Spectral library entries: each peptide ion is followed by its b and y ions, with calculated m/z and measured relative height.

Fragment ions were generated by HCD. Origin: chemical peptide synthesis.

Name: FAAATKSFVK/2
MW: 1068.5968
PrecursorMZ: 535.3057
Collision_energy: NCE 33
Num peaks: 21
147.113 374 y1
219.113 999 b2
246.181 87 y2
290.150 372 b3
304.692 11 y5++
355.216 77 y6++
361.187 54 b4
390.734 170 y7++
393.250 52 y3
412.719 8 b8++
426.253 693 y8++
461.771 549 y9++
480.282 205 y4
590.330 25 b6
608.377 165 y5
677.362 70 b7
709.424 399 y6
780.461 475 y7
824.430 53 b8
851.499 916 y8
922.536 242 y9

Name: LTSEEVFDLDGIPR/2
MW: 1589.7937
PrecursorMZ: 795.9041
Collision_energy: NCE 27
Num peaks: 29
175.119 22 y1
215.139 198 b2
272.172 603 y2
302.171 13 b3
385.256 36 y3
431.214 58 b4
442.277 251 y4
466.745 9 y8++
557.304 199 y5
560.256 128 b5
580.801 10 y10++
645.322 8 y11++
659.325 119 b6
670.388 197 y6
688.838 16 y12++
739.362 15 y13++
785.415 373 y7
806.393 30 b7
921.420 32 b8
932.484 999 y8
1031.552 423 y9
1034.504 14 b9
1149.531 18 b10
1160.595 253 y10
1206.552 20 b11
1289.637 93 y11
1319.637 21 b12
1376.669 280 y12
1477.717 28 y13

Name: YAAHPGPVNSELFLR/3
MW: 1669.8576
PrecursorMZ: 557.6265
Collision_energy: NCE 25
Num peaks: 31
175.119 168 y1
235.108 242 b2
274.681 115 y4++
288.203 163 y2
299.143 135 b6++
339.203 34 y5++
347.669 159 b7++
382.719 91 y6++
397.203 245 b8++
435.271 665 y3
439.740 113 y7++
443.204 218 b4
454.225 411 b9++
497.741 194 b10++
537.801 44 y9++
548.355 999 y4
562.262 232 b11++
597.278 170 b6
614.838 407 y11++
618.804 64 b12++
677.398 376 y5
683.367 41 y12++
718.886 378 y13++
754.404 294 y14++
764.430 558 y6
793.399 450 b8
878.473 390 y7
907.442 209 b9
994.474 60 b10
1123.517 93 b11
1228.668 37 y11

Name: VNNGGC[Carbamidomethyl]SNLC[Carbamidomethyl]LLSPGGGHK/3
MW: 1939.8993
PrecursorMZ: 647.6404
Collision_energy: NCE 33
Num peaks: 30
147.113 31 y1
214.119 198 b2
276.648 160 y6++
284.172 61 y2
320.164 69 y7++
328.162 28 b3
341.193 37 y3
376.706 9 y8++
385.183 13 b4
398.215 56 y4
442.204 8 b5
455.236 125 y5
513.263 26 y10++
552.289 999 y6
602.235 29 b6
639.321 863 y7
670.343 14 y13++
752.405 446 y8
803.310 116 b8
807.380 58 y16++
864.401 34 y17++
865.489 308 y9
916.394 87 b9
921.423 33 y18++
1025.520 263 y10
1076.425 37 b10
1138.604 48 y11
1189.509 12 b11
1252.647 36 y12
1339.679 26 y13

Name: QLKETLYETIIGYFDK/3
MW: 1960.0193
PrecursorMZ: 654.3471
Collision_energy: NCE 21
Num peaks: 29
147.113 16 y1
242.150 14 b2
262.140 35 y2
357.213 13 b6++
371.692 38 y6++
409.208 38 y3
428.234 33 y7++
438.745 47 b7++
478.758 79 y8++
503.266 157 b8++
543.279 36 y9++
553.790 425 b9++
572.271 110 y4
610.332 242 b10++
624.811 44 y10++
629.293 764 y5
666.874 173 b11++
695.385 67 b12++
713.419 115 b6
742.377 999 y6
855.461 184 y7
860.446 36 y14++
876.483 50 b7
907.964 12 b15++
956.509 226 y8
1005.525 60 b8
1085.551 74 y9
1106.573 92 b9
1219.657 56 b10

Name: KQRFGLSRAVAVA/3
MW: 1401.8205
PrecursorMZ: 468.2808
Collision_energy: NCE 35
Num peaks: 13
189.123 82 y2
257.161 4 b2
413.262 9 b3
487.288 41 b8++
522.807 50 b9++
572.341 218 b10++
573.841 19 y11++
586.367 39 y6
607.859 999 b11++
617.352 7 b5
637.870 143 y12++
657.394 155 b12++
673.399 12 y7

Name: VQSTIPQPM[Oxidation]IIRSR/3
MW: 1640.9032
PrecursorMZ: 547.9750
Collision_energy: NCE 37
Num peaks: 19
175.119 208 y1
228.134 574 b2
262.151 63 y2
315.166 97 b3
416.214 16 b4
418.252 24 y3
444.758 288 y7++
508.787 68 y8++
531.336 26 y4
557.313 999 y9++
613.856 91 y10++
644.420 36 y5
664.379 89 y11++
707.895 407 y12++
754.409 13 b7
771.925 19 y13++
888.508 110 y7
1016.567 13 y8
1113.620 60 y9

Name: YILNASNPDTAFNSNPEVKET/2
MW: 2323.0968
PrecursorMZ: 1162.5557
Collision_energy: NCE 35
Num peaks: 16
249.108 44 y2
277.155 999 b2
377.203 607 y3
390.239 140 b3
476.271 243 y4
575.319 191 b5
605.314 23 y5
662.351 42 b6
702.367 617 y6
816.410 71 y7
903.442 74 y8
1017.485 79 y9
1164.553 53 y10
1235.590 48 y11
1336.638 22 y12
1548.718 118 y14